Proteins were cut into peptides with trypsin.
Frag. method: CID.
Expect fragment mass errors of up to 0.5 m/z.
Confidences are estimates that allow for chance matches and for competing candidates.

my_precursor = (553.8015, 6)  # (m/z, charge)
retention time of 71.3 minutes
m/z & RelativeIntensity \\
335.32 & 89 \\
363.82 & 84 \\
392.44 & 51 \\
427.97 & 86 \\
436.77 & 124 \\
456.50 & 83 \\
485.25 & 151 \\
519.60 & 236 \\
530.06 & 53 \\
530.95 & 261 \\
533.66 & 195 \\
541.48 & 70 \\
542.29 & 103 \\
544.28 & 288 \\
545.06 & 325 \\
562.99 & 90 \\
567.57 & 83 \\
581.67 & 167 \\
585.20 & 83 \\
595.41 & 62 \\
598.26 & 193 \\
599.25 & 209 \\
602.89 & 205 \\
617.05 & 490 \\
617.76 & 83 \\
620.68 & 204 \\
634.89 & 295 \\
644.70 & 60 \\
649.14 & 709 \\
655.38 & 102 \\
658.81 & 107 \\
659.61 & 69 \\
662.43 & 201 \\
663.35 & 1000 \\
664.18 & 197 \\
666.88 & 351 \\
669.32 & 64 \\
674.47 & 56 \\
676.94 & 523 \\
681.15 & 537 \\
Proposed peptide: unknown